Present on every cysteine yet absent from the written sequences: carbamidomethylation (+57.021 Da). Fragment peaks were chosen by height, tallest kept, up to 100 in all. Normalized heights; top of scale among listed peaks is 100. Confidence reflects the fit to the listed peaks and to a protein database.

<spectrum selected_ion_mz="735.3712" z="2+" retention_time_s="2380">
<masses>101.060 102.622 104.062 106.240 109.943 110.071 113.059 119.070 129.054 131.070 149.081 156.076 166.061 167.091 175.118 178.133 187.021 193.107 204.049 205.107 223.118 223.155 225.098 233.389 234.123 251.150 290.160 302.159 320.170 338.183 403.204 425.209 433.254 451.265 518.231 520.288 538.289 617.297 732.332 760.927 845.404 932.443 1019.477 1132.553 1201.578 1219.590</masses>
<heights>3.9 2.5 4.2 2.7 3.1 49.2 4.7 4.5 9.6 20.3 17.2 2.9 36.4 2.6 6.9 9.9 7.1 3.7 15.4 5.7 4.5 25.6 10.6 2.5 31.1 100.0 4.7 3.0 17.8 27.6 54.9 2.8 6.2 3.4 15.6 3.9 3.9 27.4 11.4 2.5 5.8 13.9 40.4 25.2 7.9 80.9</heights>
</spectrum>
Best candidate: LHSISSIDVN(deam)GGNR (near certain, 99%)
Calculated mass: 1468.7270 Da
Precursor mass error: +0.6 ppm
Bonds covered: 10 of 13
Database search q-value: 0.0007
Source protein: Low-density lipoprotein receptor (LDLR, P01130)
Protein positions: 582-595
Residues whose order the peaks leave open: L1-H2, G11-N13
Assigned peaks: imm(H) = 110.07; y1 = 175.12; a2 = 223.16; internal HS = 225.10; b2 = 251.15; b3-18 = 320.17; b3 = 338.18; y4 = 403.20; b4-18 = 433.25; b4 = 451.27; y5 = 518.23; b5-18 = 520.29; b5 = 538.29; y6 = 617.30; y7 = 732.33; y8 = 845.40; y9 = 932.44; y10 = 1019.48; y11 = 1132.55; y12-18 = 1201.58; y12 = 1219.59

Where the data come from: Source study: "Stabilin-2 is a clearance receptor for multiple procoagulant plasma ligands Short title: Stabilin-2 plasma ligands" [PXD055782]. The sample comes from Homo sapiens. Conditions of this sample: material: cultured cells incubated with human plasma; treatment: human plasma and biotin (TurboID proximity labeling); extract: streptavidin pull-down of biotinylated proteins. enzyme=trypsin. Instrument: Q Exactive (fragmentation by HCD).